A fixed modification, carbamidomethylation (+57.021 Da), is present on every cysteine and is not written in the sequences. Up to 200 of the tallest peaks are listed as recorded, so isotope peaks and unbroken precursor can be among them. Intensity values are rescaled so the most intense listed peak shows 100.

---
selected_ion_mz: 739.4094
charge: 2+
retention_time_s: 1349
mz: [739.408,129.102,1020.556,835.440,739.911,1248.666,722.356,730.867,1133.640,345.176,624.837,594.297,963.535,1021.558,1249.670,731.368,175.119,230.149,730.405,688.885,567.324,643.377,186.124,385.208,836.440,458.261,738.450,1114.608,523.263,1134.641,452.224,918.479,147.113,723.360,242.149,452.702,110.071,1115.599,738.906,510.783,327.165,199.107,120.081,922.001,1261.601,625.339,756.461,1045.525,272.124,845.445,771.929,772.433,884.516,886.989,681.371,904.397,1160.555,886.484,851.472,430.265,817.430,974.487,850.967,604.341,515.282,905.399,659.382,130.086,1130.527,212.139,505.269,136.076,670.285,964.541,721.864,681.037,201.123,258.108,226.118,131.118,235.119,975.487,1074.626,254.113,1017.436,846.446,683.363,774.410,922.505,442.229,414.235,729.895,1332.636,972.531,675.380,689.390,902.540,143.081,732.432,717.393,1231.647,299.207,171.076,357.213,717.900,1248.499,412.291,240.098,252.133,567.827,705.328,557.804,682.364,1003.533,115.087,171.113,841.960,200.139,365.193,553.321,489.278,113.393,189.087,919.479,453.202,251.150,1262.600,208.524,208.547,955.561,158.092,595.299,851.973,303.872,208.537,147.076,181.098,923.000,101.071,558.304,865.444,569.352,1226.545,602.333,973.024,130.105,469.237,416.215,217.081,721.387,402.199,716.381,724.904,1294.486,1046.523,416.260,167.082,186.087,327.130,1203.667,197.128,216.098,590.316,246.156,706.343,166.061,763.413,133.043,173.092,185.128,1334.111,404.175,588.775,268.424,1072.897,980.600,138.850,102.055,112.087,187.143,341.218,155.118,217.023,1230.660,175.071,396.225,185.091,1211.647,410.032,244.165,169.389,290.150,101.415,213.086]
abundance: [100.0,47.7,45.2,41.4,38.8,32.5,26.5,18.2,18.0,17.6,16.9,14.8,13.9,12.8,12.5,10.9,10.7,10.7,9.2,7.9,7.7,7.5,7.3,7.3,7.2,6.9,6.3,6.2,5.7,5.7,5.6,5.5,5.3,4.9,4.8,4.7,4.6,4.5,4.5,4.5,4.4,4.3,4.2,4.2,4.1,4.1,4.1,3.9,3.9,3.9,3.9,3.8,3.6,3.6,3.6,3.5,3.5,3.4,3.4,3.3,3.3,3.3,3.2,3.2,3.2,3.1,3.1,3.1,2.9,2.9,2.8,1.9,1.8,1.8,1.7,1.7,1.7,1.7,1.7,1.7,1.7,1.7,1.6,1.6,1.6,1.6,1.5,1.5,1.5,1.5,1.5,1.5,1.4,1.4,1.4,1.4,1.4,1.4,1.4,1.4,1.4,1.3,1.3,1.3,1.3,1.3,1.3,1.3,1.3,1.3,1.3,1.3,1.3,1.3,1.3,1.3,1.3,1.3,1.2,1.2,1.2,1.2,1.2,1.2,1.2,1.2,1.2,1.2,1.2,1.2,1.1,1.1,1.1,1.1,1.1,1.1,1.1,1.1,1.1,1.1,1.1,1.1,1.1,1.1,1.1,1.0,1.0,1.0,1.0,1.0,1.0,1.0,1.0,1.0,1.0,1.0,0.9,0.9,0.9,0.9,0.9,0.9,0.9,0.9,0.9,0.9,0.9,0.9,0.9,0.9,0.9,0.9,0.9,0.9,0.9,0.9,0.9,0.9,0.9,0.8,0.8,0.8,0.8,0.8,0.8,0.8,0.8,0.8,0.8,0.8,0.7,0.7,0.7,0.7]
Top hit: TKDLGKLQAASW[Trp->Kynurenin]R
Estimated probability: 90%
Molecular formula: C64H108N20O20 | Precursor mass error: -0.4 ppm | Intensity explained: 63% | Bond coverage: 12 of 12 | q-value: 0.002 | Species: Homo sapiens | Precursor neutral mass: 1476.804 Da
Annotated peaks: 175.12 -> y1, 365.19 -> y2, 452.22 -> y3, 523.26 -> y4, 594.30 -> y5, 722.36 -> y6, 835.44 -> y7, 963.54 -> y8, 1020.56 -> y9, 510.78 -> y9++, 1133.64 -> y10, 567.32 -> y10++, 1248.67 -> y11, 624.84 -> y11++, 688.89 -> y12++, 230.15 -> b2, 345.18 -> b3, 458.26 -> b4, 515.28 -> b5, 643.38 -> b6, 756.46 -> b7, 884.52 -> b8, 955.56 -> b9, 158.09 -> y1-NH3, 705.33 -> y6-NH3, 817.43 -> y7-H2O, 1003.53 -> y9-NH3, 1230.66 -> y11-H2O, 1231.65 -> y11-NH3, 212.14 -> b2-H2O, 327.17 -> b3-H2O, 430.27 -> a4, 730.41 -> precursor-H2O++, 739.41 -> precursor++, 115.09 -> AA-CO internal, 143.08 -> AA internal, 171.11 -> LG internal, 186.12 -> GK internal, 242.15 -> LQ internal, 299.21 -> LGK internal, 357.21 -> KDL internal, 412.29 -> LGKL internal, 414.24 -> KDLG internal, 101.07 -> imm. Q, 112.09 -> imm. R-NH3, 567.83 -> y10++ isotope, 595.30 -> y5 isotope, 625.34 -> y11++ isotope, 689.39 -> y12++ isotope, 723.36 -> y6 isotope, 739.91 -> precursor++ isotope, 836.44 -> y7 isotope, 964.54 -> y8 isotope, 1021.56 -> y9 isotope, 1134.64 -> y10 isotope, 1249.67 -> y11 isotope

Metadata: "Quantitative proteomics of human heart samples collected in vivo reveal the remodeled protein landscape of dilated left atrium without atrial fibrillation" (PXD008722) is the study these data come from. Sampled organism(s): Homo sapiens. The sample: material: right atrium biopsy; clinical group: mitral valve regurgitation; fraction: 11. Proteolysis: trypsin. The measurements used Q Exactive as the mass spectrometer and HCD for fragmentation.